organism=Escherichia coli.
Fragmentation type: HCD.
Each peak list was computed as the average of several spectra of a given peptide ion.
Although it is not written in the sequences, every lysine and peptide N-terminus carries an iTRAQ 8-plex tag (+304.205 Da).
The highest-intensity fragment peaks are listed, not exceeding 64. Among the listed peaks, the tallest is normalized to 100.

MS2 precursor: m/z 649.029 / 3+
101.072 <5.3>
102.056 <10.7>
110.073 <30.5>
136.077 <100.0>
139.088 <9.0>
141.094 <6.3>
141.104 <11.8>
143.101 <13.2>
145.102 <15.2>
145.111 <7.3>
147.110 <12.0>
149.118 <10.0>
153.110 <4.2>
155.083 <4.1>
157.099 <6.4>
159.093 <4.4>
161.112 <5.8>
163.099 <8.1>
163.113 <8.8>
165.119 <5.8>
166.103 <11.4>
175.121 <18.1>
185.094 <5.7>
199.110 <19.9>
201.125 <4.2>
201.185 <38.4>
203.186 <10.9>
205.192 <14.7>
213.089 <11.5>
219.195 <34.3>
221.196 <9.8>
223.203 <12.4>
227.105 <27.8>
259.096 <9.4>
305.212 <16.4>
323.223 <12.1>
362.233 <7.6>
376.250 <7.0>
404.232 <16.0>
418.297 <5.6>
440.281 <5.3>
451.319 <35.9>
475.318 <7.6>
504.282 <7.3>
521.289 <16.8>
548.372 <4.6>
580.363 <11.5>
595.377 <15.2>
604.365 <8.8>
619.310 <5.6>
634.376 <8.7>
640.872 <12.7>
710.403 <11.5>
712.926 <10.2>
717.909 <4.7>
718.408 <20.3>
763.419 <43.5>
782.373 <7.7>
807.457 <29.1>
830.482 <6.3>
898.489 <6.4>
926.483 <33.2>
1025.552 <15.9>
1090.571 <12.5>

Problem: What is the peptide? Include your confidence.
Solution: TDLEYVLPDGSK
Confidence: 0.99

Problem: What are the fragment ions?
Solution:
- imm. E, 102.056
- imm. Y, 136.077
- tag ion, 305.212
- y5^2, 404.232
- y1, 451.319
- b2, 521.289
- y3, 595.377
- b3, 634.376
- y4, 710.403
- b4, 763.419
- y5, 807.457
- a5, 898.489
- b5, 926.483
- b6, 1025.552

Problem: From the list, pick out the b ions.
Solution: b2, b3, b4, b5 and b6.

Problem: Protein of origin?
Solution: Mannonate dehydratase (uxuA, P24215), residues 113 to 124.